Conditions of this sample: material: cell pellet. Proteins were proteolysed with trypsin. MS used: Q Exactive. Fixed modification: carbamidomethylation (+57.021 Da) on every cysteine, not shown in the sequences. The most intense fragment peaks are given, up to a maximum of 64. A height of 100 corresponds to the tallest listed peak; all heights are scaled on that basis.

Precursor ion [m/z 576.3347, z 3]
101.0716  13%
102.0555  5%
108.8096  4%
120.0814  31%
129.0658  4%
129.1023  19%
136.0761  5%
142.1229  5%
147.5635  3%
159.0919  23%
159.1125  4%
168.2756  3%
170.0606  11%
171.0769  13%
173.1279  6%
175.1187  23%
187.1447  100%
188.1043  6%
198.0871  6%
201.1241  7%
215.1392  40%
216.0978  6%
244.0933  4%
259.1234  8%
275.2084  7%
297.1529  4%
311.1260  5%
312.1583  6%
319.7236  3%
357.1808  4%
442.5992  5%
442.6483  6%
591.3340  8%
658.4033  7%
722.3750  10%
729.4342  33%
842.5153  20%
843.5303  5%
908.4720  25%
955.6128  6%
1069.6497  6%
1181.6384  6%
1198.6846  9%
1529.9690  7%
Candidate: TLNTVENLLANQLKR
Confidence: 0.99
Theoretical neutral mass: 1725.9737 Da | Precursor error: +4.9 ppm | Intensity explained: 58% | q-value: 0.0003 | Residues the ladder does not order: T1-L2, N3-V5, N11-K14
What each peak is:
101.0716  13% (imm(Q))
102.0555  5% (imm(E))
108.8096  4% (n/a)
120.0814  31% (n/a)
129.0658  4% (n/a)
129.1023  19% (n/a)
136.0761  5% (n/a)
142.1229  5% (n/a)
147.5635  3% (n/a)
159.0919  23% (n/a)
159.1125  4% (n/a)
168.2756  3% (n/a)
170.0606  11% (n/a)
171.0769  13% (n/a)
173.1279  6% (int(TV-CO))
175.1187  23% (y1)
187.1447  100% (a2)
188.1043  6% (int(NT-CO))
198.0871  6% (int(NT-H2O))
201.1241  7% (int(TV))
215.1392  40% (b2)
216.0978  6% (int(NT))
244.0933  4% (int(EN))
259.1234  8% (n/a)
275.2084  7% (n/a)
297.1529  4% (n/a)
311.1260  5% (n/a)
312.1583  6% (b3-NH3)
319.7236  3% (n/a)
357.1808  4% (n/a)
442.5992  5% (n/a)
442.6483  6% (n/a)
591.3340  8% (y10-NH3^2)
658.4033  7% (y5)
722.3750  10% (n/a)
729.4342  33% (y6)
842.5153  20% (y7)
843.5303  5% (n/a)
908.4720  25% (n/a)
955.6128  6% (y8)
1069.6497  6% (y9)
1181.6384  6% (n/a)
1198.6846  9% (y10)
1529.9690  7% (n/a)